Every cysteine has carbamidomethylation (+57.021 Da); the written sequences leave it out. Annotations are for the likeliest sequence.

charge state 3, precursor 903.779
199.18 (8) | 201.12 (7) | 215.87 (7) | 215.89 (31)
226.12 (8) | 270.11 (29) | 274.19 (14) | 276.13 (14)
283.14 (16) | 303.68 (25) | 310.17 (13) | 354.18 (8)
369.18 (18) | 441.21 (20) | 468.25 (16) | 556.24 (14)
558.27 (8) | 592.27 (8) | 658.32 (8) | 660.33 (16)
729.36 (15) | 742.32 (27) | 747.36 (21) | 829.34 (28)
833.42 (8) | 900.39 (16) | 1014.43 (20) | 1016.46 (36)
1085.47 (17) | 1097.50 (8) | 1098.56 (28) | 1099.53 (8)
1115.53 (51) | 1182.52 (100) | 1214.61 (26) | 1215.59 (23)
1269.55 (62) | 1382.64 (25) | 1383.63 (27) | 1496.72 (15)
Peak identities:
mz,ion
310.17,y2+ +YK
441.21,y3+ +M
556.24,y4+ +D
742.32,y5+ +W
829.34,y6+ +S
900.39,y7+ +A
1014.43,y8+ +N
1085.47,y9+ +A
1182.52,y10+ +P
1269.55,y11+ +S
1382.64,y12+ +L
660.33,b6+
747.36,b7+ +S
1016.46,b10+ +PGD
1115.53,b11+ +V
1214.61,b12+ +V
270.11,y4-NH3++
729.36,b7-H2O+
201.12,int LS
276.13,int FQ
283.14,int PAN
354.18,int PANA
369.18,int PGDV
468.25,int PGDVV
1383.63,y12+ 13C
Top candidate: IAFQEASPGDVVLLSPANASWDMYK - high
PTMs: none; Chemical formula: C123H185N29O38S; Intensity explained: 76%; Bonds covered: 16 of 24; Taxon: Streptococcus mutans; Precursor neutral mass: 2708.315 Da; Residues whose order the peaks leave open: I1-A6, P8-D10, Y24-K25

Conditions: Sample species: Streptococcus mutans serotype C. Conditions of this sample: material: cytoplasmic membrane; medium: Terleckyj defined medium; genotype: wild type. Protease: trypsin. Instrument of acquisition: Q Exactive HF.